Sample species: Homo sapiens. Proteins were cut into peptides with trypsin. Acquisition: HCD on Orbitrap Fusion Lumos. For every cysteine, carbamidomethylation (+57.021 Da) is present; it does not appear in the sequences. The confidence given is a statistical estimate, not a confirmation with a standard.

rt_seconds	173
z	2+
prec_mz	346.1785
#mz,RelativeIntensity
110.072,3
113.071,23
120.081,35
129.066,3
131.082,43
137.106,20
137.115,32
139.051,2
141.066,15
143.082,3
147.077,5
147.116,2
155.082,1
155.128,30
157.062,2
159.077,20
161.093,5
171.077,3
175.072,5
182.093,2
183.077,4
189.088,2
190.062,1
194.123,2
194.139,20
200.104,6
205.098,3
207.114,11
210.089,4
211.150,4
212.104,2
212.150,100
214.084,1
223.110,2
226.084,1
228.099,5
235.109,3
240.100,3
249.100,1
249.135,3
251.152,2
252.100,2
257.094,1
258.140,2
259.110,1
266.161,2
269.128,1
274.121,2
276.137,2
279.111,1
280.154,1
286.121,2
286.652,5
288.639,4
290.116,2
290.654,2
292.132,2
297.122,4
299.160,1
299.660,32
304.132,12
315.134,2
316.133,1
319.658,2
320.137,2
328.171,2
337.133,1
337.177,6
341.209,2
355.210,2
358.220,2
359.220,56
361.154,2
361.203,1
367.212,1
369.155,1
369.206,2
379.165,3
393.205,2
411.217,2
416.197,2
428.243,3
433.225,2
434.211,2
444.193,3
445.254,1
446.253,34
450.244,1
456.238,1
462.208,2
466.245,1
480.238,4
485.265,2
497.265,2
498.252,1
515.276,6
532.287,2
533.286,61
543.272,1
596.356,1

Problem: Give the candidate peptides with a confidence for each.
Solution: GTSSFGK[+8.0142] (0.99)

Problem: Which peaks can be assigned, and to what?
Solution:
- 120.081: immonium F
- 131.082: a2
- 141.066: b2-H2O
- 147.077: internal SS-CO
- 155.128: y1
- 157.062: internal SS-H2O
- 159.077: b2
- 161.093: internal TS-CO
- 171.077: internal TS-H2O
- 175.072: internal SS
- 189.088: internal TS
- 194.139: y2-H2O
- 205.098: internal FG
- 207.114: internal SF-CO
- 212.150: y2
- 228.099: b3-H2O
- 235.109: internal SF
- 258.140: y5-H2O^2
- 274.121: internal SFG-H2O
- 292.132: internal SFG
- 315.134: b4-H2O
- 337.177: p-H2O^2
- 341.209: y3-H2O
- 359.220: y3
- 379.165: internal SSFG
- 428.243: y4-H2O
- 446.253: y4
- 462.208: b5-H2O
- 515.276: y5-H2O
- 533.286: y5

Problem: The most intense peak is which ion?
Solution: The peak at m/z 212.150 is y2: the last 2 residues (GK), charge 1+.